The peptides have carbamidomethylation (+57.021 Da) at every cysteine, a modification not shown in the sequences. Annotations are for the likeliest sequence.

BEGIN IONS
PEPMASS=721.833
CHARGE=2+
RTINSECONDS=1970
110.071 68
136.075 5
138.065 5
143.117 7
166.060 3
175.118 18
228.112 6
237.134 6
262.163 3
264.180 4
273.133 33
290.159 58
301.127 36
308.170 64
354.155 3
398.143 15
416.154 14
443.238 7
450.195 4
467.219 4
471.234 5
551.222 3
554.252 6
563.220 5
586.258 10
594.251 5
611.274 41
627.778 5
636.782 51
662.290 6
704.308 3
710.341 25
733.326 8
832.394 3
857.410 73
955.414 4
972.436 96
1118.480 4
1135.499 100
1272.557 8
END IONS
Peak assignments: 175.118 [y1]; 467.219 [y3]; 554.252 [y4]; 611.274 [y5]; 710.341 [y6]; 857.410 [y7]; 972.436 [y8]; 1135.499 [y9]; 1272.557 [y10]; 636.782 [y10^2]; 308.170 [b3]; 471.234 [b4]; 586.258 [b5]; 733.326 [b6]; 832.394 [b7]; 450.195 [y3-NH3]; 594.251 [y5-NH3]; 955.414 [y8-NH3]; 1118.480 [y9-NH3]; 627.778 [y10-H2O^2]; 290.159 [b3-H2O]; 143.117 [a2]; 443.238 [a4]; 237.134 [VH internal]; 273.133 [HY-CO internal]; 301.127 [HY internal]; 416.154 [HYD internal]; 563.220 [HYDF internal]; 110.071 [H immonium]; 136.075 [Y immonium]
Rank 1: AVHYDFVGSYER
Estimated confidence: very strong, 99%
PTMs: none; Theoretical neutral mass: 1441.6626 Da; Intensity explained: 94%; From protein: Carbohydrate sulfotransferase 14 (CHST14, Q8NCH0); Protein's organism: Homo sapiens; Observed mass: 1441.651 Da; Residues whose order the peaks leave open: A1-V2, Y10-E11

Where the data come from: In terms of species, the sample is from Homo sapiens. How were the ions fragmented? By HCD.